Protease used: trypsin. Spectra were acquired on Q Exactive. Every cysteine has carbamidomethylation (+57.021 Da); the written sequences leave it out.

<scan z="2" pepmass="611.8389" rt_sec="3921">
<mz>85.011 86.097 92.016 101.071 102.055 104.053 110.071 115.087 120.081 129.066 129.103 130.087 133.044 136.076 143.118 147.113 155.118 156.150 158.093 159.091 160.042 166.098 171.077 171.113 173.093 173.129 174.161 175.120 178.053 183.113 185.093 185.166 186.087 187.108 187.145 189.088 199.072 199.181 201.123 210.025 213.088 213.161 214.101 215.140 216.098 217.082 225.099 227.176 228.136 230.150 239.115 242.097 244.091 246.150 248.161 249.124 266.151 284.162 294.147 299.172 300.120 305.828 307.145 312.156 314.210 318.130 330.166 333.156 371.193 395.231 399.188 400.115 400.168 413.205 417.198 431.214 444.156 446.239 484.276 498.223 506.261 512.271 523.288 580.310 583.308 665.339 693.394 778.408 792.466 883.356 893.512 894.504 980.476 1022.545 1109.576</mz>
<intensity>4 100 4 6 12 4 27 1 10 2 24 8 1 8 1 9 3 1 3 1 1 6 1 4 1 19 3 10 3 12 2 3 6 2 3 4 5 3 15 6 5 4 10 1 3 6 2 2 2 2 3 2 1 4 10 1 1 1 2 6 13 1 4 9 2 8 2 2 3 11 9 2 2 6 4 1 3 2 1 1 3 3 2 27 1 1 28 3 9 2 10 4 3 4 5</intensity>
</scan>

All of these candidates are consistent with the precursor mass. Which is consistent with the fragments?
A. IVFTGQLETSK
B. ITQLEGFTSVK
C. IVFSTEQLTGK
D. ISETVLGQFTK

Candidate D, ISETVLGQFTK. Match counts for b and y ions: 3 for A, 3 for B, 3 for C and 13 for D.

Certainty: 0.99
Labelled peaks:
imm(L/I) 86.10
imm(Q) 101.07
imm(E) 102.06
imm(F) 120.08
y1-H2O 129.10
y1-NH3 130.09
int. LG-CO 143.12
y1 147.11
int. GQ-CO 158.09
int. LG 171.11
a2 173.13
b2-H2O 183.11
int. VL-CO 185.17
int. GQ 186.09
int. SE-CO 189.09
int. SE-H2O 199.07
b2 201.12
int. VL 213.16
int. SE 217.08
y2-H2O 230.15
y2 248.16
int. FT 249.12
int. LGQ 299.17
int. SET-H2O 300.12
b3-H2O 312.16
int. TVL 314.21
int. SET 318.13
b3 330.17
int. GQF 333.16
y3 395.23
b4-H2O 413.21
int. SETV 417.20
b4 431.21
int. LGQF 446.24
y4-NH3 506.26
b5-H2O 512.27
y4 523.29
y5 580.31
y6 693.39
y7 792.47
y8 893.51
y9 1022.55
y10 1109.58